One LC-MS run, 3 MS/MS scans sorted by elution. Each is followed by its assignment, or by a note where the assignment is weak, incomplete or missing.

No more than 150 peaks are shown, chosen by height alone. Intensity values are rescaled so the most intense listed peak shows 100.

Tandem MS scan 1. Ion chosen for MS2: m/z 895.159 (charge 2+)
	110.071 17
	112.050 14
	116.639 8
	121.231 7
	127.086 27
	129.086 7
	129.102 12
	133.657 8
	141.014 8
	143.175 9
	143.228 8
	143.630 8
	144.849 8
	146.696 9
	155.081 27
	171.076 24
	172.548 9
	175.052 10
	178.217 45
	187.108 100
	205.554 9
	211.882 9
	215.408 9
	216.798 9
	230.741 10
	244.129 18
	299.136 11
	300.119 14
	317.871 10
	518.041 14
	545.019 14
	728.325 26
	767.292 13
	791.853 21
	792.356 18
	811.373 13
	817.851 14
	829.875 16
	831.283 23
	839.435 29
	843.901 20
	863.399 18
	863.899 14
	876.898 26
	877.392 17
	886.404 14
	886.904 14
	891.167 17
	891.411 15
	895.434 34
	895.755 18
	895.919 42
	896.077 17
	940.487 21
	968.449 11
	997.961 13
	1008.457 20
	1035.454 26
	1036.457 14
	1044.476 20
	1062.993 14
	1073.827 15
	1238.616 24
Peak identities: no ion series assigned
Assignment: unassigned
Measured neutral mass: 1788.303 Da

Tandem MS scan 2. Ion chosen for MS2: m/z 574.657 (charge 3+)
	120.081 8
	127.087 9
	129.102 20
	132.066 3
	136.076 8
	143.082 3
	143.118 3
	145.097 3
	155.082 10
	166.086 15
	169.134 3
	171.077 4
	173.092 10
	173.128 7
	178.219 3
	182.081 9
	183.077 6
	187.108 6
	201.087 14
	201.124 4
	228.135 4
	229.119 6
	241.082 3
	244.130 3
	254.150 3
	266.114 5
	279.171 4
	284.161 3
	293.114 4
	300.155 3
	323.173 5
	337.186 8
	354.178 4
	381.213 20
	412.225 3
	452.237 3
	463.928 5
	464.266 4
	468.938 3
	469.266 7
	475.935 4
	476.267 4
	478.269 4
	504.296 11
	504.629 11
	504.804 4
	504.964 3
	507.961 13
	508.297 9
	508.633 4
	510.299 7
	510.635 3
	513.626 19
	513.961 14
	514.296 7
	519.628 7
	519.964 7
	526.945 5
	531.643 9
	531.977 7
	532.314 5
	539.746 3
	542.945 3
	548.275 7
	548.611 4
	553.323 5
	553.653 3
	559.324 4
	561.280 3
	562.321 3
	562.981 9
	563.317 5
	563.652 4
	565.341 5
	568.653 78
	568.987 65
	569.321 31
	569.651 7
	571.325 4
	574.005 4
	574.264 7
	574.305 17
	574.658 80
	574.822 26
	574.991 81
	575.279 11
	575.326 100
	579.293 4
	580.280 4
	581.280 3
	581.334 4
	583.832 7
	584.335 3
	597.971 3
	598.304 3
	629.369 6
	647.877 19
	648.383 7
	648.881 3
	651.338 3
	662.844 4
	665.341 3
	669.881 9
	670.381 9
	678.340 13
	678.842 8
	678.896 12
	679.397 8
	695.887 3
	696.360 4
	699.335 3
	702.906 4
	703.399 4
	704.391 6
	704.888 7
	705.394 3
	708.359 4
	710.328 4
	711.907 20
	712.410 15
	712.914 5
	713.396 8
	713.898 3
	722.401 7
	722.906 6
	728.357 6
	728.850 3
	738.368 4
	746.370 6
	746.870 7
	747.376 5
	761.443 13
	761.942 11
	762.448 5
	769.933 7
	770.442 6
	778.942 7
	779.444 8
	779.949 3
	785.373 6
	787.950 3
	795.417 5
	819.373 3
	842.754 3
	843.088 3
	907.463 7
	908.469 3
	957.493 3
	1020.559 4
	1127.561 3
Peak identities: no ion series assigned
Assignment: unknown
Measured neutral mass: 1720.949 Da

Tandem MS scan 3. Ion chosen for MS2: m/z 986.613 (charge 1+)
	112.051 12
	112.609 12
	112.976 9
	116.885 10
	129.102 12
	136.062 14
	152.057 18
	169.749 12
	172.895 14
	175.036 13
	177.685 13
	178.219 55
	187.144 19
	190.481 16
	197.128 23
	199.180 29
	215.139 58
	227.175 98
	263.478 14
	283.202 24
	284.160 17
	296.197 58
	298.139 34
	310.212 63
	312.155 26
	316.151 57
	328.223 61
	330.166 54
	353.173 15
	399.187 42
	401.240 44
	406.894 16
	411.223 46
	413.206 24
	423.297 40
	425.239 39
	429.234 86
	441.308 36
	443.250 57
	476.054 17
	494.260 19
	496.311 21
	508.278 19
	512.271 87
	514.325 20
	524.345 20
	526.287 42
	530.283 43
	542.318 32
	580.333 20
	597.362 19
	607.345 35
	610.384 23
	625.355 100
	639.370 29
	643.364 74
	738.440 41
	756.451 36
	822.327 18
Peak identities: 227.175: b2 +IL, 328.223: b3 +T, 443.250: b4 +D, 542.318: b5 +V, 643.364: b6 +T, 756.451: b7 +L, 425.239: b4-H2O, 625.355: b6-H2O, 738.440: b7-H2O, 199.180: a2, 514.325: a5, 298.139: internal TDV-H2O, 312.155: internal LTD-H2O, 316.151: internal TDV, 330.166: internal LTD, 429.234: internal LTDV
Assignment: ILTDVTLLV, probability 95%
Explained intensity: 42%; Bond coverage: 6 of 8; Protein's organism: Homo sapiens; Measured neutral mass: 985.606 Da

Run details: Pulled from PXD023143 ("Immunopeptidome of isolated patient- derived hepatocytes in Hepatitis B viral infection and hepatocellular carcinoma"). Organism of origin: Homo sapiens. Experimental condition: extract: HLA-I bound peptides (immunoprecipitation). The peptides were not produced by a protease digestion step. The peptide ions were fragmented by HCD; the mass spectrometer was Orbitrap Fusion Lumos.